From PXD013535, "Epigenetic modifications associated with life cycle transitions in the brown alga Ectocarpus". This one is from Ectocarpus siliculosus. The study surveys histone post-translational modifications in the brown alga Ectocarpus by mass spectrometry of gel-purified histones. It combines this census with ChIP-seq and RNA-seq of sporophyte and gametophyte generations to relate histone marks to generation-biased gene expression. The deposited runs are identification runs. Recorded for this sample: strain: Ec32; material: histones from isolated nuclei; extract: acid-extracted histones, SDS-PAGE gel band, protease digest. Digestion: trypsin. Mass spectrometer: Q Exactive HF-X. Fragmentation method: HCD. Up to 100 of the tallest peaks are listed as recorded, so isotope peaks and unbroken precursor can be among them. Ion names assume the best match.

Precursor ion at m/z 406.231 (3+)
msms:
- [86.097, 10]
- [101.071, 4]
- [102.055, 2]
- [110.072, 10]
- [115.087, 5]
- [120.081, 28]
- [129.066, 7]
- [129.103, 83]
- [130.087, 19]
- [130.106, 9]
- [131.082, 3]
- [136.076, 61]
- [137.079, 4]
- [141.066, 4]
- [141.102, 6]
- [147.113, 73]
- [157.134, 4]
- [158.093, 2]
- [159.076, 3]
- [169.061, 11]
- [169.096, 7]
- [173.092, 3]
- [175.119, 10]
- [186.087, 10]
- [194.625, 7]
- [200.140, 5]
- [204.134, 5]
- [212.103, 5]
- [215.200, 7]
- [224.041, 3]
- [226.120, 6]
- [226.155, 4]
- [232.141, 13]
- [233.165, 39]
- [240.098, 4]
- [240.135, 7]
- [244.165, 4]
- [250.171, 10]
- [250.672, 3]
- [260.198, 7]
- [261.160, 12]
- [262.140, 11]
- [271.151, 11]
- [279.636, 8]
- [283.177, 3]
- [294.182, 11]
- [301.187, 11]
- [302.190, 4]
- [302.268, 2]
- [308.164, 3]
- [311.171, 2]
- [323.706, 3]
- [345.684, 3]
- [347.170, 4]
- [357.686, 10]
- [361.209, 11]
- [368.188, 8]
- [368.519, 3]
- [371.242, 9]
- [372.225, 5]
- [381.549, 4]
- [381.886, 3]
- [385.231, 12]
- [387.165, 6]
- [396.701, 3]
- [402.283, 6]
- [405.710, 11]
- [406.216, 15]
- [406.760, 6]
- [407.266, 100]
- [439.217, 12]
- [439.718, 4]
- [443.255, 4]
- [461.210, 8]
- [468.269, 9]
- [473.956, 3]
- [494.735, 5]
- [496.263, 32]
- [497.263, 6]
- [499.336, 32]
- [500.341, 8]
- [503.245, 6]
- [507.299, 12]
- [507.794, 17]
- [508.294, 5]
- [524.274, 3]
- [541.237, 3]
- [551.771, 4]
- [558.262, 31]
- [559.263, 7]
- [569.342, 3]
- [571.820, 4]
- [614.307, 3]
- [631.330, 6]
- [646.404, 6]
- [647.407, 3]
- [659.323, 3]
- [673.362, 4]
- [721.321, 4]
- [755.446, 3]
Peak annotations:
- y1 +K, 147.113
- y3 +VR, 402.283
- y4 +P, 499.336
- y4^2, 250.171
- y5 +F, 646.404
- y5^2, 323.706
- b2 +GQ, 186.087
- y1-H2O, 129.103
- y1-NH3, 130.087
- y8-H2O^2, 507.299
- y8-NH3^2, 507.794
- y9-NH3^2, 571.820
- b2-NH3, 169.061
- a2, 158.093
- imm(Q), 101.071
- imm(E), 102.055
- imm(F), 120.081
- y1-H2O iso1, 130.106
- y4^2 iso1, 250.672
- y4 iso1, 500.341
- y8-NH3^2 iso1, 508.294
- y5 iso1, 647.407
Candidate peptides:
  GQQEKFPVRK (very high, 99%)
Modifications: none | Formula: C54H89N17O15 | Monoisotopic mass: 1215.6724 Da | Species: Ectocarpus siliculosus | Order taken from the database: G1-Q2, Q3-K5, V8-R9